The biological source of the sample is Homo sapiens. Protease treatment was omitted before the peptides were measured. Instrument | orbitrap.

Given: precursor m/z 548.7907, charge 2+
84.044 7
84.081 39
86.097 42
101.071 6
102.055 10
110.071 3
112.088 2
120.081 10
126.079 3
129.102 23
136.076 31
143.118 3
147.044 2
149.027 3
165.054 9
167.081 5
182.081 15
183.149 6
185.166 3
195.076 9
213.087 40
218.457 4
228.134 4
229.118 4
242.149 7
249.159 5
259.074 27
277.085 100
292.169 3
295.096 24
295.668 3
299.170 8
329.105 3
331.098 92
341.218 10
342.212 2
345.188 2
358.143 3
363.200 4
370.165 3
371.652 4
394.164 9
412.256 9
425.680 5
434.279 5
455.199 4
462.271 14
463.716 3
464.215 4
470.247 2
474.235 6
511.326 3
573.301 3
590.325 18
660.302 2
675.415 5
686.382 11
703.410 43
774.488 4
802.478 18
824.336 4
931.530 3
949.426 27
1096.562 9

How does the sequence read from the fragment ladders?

For the precursor at m/z 548.7907 in charge state 2+, the neutral mass is 1095.567 Da.

From the N-terminus, the b series, with one proton (1.007) as its origin:
b2 292.169: +291.162 = a mass that would fit K + Y
b3 363.200: +71.031 = A
b4 462.271: +99.071 = V
b5 590.325: +128.054 = Q
b6 703.410: +113.085 = L/I
b7 802.478: +99.068 = V
b8 931.530: +129.052 = E
Last b ion to whole peptide (MH+, less water): 147.03 = M(+15.99)

What the steps support is {291.162}AVQLVEM[Oxidation]; they leave the rest open. L stands for leucine or isoleucine, which have the same mass.

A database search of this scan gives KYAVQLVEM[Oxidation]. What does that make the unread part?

The gap of 291.162 is KY, calculated 291.158.
Its calculated mass is 1095.563 Da, and the precursor gives 1095.567.

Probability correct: 99%
Marked peaks: y2 (295.096) | y3 (394.164) | b2 (292.169) | b3 (363.200) | b4 (462.271) | b5 (590.325) | b5++ (295.668) | b6 (703.410) | b7 (802.478) | b8 (931.530) | y2-H2O (277.085) | b3-H2O (345.188) | b5-NH3 (573.301) | b6-NH3 (686.382) | a4 (434.279) | a6 (675.415) | a7 (774.488) | parent (1096.562) | VQ internal (228.134) | VE internal (229.118) | QL internal (242.149) | AVQ internal (299.170) | VQL internal (341.218) | AVQL internal (412.256) | immonium E-H2O (84.044) | immonium K-NH3 (84.081) | immonium L/I (86.097) | immonium Q (101.071) | immonium E (102.055) | immonium Y (136.076)